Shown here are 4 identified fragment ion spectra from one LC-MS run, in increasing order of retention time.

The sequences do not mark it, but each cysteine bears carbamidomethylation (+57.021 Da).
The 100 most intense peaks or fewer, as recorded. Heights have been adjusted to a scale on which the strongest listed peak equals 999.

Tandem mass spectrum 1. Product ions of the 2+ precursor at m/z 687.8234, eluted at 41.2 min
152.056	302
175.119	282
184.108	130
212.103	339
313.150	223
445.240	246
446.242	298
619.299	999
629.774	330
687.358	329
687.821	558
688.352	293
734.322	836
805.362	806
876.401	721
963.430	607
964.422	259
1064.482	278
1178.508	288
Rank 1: VPNTSAAN[+0.9840]MAQNR (strong); or VPNTSAANMAQN[+0.9840]R (very weak)
The peaks do not settle the modification site.
Modifications: deamidation on N8; Neutral mass: 1373.632 Da; Order not shown by the fragments: V1-P2, M9-N12
Peak annotations for the leading candidate: 619.299: y5; 734.322: y6; 805.362: y7; 876.401: y8; 963.430: y9; 687.821: precursor 2+; 212.103: int. PN; 629.774: y12-NH3 2+; 1178.508: y11; 175.119: y1; 1064.482: y10; 313.150: int. PNT; 184.108: int. PN-CO

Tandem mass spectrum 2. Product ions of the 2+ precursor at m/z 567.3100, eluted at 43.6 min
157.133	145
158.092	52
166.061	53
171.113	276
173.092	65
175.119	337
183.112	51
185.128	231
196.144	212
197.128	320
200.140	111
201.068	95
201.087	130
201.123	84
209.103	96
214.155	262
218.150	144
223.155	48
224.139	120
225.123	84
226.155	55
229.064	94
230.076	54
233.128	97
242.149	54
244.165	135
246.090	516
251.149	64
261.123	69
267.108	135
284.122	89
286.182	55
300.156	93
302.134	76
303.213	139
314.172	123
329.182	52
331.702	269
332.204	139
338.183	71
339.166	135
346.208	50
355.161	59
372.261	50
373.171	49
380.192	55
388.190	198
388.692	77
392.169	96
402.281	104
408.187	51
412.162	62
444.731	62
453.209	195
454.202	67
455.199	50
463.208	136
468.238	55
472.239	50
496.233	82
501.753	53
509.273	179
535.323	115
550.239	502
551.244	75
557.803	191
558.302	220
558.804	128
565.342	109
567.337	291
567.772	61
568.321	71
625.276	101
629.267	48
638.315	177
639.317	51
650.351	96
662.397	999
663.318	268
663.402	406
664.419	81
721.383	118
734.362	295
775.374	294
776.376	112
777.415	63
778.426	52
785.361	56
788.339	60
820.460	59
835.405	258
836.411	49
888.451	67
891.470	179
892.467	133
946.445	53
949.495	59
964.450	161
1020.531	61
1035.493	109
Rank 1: QLNDPYVKR at M+1 (very strong)
Modifications: none; Neutral mass: 1132.605 Da (M+1 peak); Order not shown by the fragments: Q1-L2, N3-D4
Peak annotations: 662.397: y5; 663.402: y5 isotope; 175.119: y1; 331.702: y5 2+; 214.155: a2; 558.302: precursor-H2O 2+ isotope; 453.209: b4-H2O; 557.803: precursor-H2O 2+; 891.470: y7; 303.213: y2; 332.204: y5 2+ isotope; 339.166: b3-NH3; 892.467: y7 isotope; 558.804: precursor-H2O 2+ 2nd isotope; 224.139: b2-H2O; 565.342: y4; 402.281: y3; 225.123: b2-NH3; 338.183: b3-H2O; 242.149: b2; 158.092: y1-NH3

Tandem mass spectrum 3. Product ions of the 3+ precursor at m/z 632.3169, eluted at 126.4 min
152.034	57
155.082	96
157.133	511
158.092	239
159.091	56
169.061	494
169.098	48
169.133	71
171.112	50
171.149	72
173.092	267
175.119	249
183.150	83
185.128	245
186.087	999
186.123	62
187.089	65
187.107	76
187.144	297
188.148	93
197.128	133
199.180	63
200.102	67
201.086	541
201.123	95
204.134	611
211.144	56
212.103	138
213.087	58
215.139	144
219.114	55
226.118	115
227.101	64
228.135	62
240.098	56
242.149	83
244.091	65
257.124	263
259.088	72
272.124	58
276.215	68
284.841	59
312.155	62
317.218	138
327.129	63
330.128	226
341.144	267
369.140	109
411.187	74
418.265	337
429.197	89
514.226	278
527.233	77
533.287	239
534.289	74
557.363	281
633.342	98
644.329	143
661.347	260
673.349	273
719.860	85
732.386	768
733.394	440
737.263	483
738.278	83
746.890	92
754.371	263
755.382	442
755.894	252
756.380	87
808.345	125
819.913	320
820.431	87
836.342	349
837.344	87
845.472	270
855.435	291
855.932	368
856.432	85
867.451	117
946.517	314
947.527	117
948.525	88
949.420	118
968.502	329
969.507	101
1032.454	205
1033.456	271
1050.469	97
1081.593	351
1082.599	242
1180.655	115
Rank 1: ANAEAEEVLTLAQDTLGK and a sodium ion in place of a proton (+21.982 Da), position not fixed by the fragments (strong)
Neutral mass: 1893.929 Da
Peak annotations: 186.087: b2; 732.386: y7; 204.134: y2; 201.086: int. AE; 157.133: int. LA-CO; 169.061: b2-NH3; 737.263: b7; 755.382: y14 2+; 733.394: y7 isotope; 855.932: y16 2+ isotope; 836.342: b8; 418.265: y4; 819.913: y15 2+; 946.517: y9; 187.144: int. LT-CO; 855.435: y16 2+; 1033.456: b10-NH3; 845.472: y8; 173.092: int. AE-CO; 257.124: b3; 661.347: y6; 185.128: int. LA; 533.287: y5; 158.092: a2; 1032.454: b10-H2O; 215.139: int. LT; 644.329: y6-NH3; 317.218: y3; 197.128: int. LT-H2O; 808.345: a8; 949.420: b9; 947.527: y9 isotope; 369.140: b4-NH3; 1050.469: b10; 201.123: y4-NH3 2+; 188.148: int. LT-CO isotope; 948.525: y9 2nd isotope; 837.344: b8 isotope; 719.860: y13 2+; 856.432: y16 2+ 2nd isotope; 187.107: y2-NH3; 534.289: y5 isotope; 200.102: int. AQ; 244.091: int. QD; 187.089: b2 isotope; 186.123: y2-H2O; 272.124: int. AEA; 240.098: b3-NH3; 171.112: int. LG

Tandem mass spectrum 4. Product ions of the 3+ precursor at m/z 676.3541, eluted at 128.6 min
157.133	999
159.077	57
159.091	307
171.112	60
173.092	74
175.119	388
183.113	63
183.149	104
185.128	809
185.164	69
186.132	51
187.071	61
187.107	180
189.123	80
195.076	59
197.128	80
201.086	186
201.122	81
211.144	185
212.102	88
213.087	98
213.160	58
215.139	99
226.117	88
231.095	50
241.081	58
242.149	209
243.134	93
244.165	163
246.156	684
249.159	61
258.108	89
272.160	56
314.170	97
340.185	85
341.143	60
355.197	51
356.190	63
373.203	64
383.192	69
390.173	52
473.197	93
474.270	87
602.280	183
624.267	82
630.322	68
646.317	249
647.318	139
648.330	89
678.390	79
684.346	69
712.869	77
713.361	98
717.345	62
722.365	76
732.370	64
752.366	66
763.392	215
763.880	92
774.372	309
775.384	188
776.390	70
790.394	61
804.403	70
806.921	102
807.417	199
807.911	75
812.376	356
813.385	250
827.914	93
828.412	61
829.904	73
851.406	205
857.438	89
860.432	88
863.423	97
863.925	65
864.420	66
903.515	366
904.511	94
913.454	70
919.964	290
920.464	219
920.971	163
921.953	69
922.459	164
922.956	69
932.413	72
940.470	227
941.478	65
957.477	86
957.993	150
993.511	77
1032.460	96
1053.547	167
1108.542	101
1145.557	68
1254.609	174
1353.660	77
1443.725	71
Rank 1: LAETGLFNQIKPLEFDVA with a sodium ion in place of a proton (+21.982 Da) (unlocalised) (strong)
Neutral mass: 2026.040 Da
Peak annotations: 157.133: a2; 185.128: b2; 812.376: y7; 919.964: b16 2+; 813.385: y7 isotope; 940.470: y8; 920.464: b16 2+ isotope; 1053.547: y9; 922.459: y8-H2O; 920.971: b16 2+ 2nd isotope; 806.921: y14 2+; 713.361: y12-NH3 2+; 314.170: b3; 473.197: y4; 857.438: y15 2+; 648.330: y11 2+; 957.477: y17 2+; 340.185: int. PLE; 189.123: y2; 712.869: y12-H2O 2+; 913.454: y16-NH3 2+; 921.953: y16 2+; 941.478: y8 isotope; 356.190: int. NQI; 171.112: y2-H2O; 272.160: int. TGL; 390.173: int. FNQ; 186.132: b2 isotope

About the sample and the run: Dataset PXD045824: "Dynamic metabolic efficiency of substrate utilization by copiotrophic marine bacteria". The study covers Alteromonas macleodii and Ruegeria pomeroyi DSS-3. Sample conditions: strain: DSS-3; material: cells; medium: acetate. Proteins were cut into peptides with trypsin. Instrument: Orbitrap Fusion.